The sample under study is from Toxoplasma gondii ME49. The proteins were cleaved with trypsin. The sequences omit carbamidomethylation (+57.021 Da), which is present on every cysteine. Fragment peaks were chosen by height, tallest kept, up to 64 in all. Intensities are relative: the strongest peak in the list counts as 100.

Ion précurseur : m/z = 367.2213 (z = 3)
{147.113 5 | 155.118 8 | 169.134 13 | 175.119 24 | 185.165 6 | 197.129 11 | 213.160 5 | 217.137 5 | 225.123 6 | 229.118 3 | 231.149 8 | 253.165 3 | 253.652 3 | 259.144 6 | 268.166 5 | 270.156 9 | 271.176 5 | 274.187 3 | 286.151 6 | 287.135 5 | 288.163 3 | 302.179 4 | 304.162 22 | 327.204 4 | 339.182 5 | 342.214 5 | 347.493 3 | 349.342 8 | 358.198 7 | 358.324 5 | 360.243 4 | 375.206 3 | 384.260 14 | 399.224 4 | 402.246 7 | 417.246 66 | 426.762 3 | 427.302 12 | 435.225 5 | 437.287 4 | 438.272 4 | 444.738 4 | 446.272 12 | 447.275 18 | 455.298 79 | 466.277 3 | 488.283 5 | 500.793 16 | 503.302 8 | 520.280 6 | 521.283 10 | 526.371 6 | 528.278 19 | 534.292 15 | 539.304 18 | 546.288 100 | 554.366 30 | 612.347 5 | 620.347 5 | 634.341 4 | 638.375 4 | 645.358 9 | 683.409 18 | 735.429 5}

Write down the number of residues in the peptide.
10 residues in total.

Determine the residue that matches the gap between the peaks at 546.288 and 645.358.
Here the gap is 99.070, a match for valine (V) with its residue mass of 99.068.

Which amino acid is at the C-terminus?
Arginine (R)

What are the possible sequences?
KAALAVELER (prob. 99%)

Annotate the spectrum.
[(175.12, "y1"), (229.12, "internal VE"), (253.17, "b3-H2O"), (271.18, "b3"), (286.15, "y2-H2O"), (287.14, "y2-NH3"), (304.16, "y2"), (327.20, "internal AALA"), (384.26, "b4"), (417.25, "y3"), (427.30, "a5"), (437.29, "b5-H2O"), (438.27, "b5-NH3"), (455.30, "b5"), (526.37, "a6"), (528.28, "y4-H2O"), (546.29, "y4"), (554.37, "b6"), (645.36, "y5"), (683.41, "b7")]

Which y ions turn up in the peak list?
y1, y2, y3, y4 and y5.

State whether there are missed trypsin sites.
Missed cleavages: 1; C-terminal to K1.

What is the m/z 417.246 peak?
The ion y3 accounts for m/z 417.246: the last 3 residues (LER), charge 1+.